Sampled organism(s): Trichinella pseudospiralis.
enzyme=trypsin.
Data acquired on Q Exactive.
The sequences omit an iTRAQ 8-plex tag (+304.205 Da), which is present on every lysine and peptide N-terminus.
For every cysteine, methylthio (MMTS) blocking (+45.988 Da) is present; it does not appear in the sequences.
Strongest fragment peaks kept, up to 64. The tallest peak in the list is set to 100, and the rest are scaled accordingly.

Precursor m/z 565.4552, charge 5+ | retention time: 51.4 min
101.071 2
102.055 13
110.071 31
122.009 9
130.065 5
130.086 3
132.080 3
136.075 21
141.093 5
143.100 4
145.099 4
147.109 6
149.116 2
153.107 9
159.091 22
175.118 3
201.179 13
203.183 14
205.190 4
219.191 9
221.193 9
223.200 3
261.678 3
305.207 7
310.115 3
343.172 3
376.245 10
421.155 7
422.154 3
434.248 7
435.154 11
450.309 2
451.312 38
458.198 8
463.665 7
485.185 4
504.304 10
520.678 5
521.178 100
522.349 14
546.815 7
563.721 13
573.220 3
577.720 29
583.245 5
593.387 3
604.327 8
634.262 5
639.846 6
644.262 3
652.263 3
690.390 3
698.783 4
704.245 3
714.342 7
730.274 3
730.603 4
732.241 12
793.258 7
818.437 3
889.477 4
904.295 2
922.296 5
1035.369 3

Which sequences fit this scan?
ECCHGDLLECADDRADLAK (high, 99%)

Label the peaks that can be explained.
102.055: Imm-E, 110.071: Imm-H, 261.678: y2 2+, 310.115: int. HGD, 343.172: int. DRA, 434.248: b1, 435.154: b4 2+, 451.312: y1, 458.198: int. ADDR, 463.665: b5 2+, 521.178: b6 2+, 522.349: y2, 546.815: y7 2+, 577.720: b7 2+, 583.245: b2, 604.327: y8 2+, 634.262: b8 2+, 639.846: y9 2+, 698.783: b9 2+, 704.245: a3, 714.342: y10 2+, 730.274: b16 3+, 730.603: b16 3+ iso1, 732.241: b3

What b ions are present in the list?
b1, b2, b3, b4, b5, b6, b7, b8, b9 and b16.